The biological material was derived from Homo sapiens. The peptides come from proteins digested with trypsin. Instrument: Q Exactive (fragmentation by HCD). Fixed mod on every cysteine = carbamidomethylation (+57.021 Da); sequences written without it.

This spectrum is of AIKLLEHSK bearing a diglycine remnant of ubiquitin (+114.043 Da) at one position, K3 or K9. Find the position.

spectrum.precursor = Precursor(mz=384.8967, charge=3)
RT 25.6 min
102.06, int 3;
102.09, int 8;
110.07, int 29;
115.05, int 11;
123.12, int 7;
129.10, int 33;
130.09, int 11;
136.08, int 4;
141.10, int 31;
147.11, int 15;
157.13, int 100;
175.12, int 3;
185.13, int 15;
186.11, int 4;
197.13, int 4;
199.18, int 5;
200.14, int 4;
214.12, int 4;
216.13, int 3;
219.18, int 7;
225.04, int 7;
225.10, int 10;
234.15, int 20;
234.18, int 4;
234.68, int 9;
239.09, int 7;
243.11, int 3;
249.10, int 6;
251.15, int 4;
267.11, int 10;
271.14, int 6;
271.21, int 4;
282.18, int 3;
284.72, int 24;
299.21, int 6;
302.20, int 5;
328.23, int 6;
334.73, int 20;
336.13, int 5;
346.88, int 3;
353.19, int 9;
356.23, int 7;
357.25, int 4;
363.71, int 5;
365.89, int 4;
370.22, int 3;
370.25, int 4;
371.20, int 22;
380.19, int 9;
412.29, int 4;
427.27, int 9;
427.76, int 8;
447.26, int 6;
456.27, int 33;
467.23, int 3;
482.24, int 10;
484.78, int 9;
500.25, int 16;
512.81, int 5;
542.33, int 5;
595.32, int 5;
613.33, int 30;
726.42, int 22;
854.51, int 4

A fit to y3 at 371.20, y5 at 613.33 and y6 at 726.42 is obtained with K3 and not with K9. Assigned site K3: AIK[GG]LLEHSK.

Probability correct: 0.99
What each peak is:
* 102.06 = imm(E)
* 110.07 = imm(H)
* 129.10 = y1-H2O
* 130.09 = y1-NH3
* 147.11 = y1
* 157.13 = a2
* 185.13 = b2
* 186.11 = y3^2+
* 216.13 = y2-H2O
* 225.10 = int(HS)
* 234.15 = y2
* 249.10 = int(EH-H2O)
* 267.11 = int(EH)
* 328.23 = int(IK[GG]-CO)
* 353.19 = y3-H2O
* 356.23 = int(IK[GG])
* 363.71 = y6^2+
* 371.20 = y3
* 380.19 = int(LEH)
* 427.27 = b3
* 467.23 = int(LEHS)
* 482.24 = y4-H2O
* 484.78 = y7^2+
* 500.25 = y4
* 595.32 = y5-H2O
* 613.33 = y5
* 726.42 = y6